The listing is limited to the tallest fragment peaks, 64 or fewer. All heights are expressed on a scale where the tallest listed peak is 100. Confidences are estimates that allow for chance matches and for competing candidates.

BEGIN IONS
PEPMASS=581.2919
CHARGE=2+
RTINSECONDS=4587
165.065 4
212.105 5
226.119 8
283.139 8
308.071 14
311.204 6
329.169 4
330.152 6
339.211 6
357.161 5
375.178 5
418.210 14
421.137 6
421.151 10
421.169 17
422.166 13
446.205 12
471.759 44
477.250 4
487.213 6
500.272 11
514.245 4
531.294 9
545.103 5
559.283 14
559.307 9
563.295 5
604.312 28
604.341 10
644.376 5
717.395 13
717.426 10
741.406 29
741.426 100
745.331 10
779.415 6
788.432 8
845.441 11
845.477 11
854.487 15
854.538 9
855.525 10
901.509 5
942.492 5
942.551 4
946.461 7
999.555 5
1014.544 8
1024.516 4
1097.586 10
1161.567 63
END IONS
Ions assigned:
| m/z | ion |
|---|---|
| 308.071 | b2 |
| 357.161 | b3-CH4SO |
| 421.151 | b3 |
| 644.376 | y5 |
| 741.426 | y6 |
| 745.331 | b6 |
| 1014.544 | y8 |
| 1161.567 | parent |
Assignment: M[+15.9949]C[+57.0215]IPNILER
Est. probability: 99%
Runners-up: none
Precursor mass error: +0.9 ppm | Share of listed intensity explained: 34% | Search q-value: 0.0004 | Organism: Fasciola hepatica | Observed mass: 1160.569 Da

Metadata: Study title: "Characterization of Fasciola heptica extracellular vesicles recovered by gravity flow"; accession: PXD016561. Species sampled: Fasciola hepatica. Experimental condition: material: extracellular vesicles from excretory-secretory products; time: adult stage, 5 h culture; extract: gravity flow dialysis isolation. The protease here was trypsin.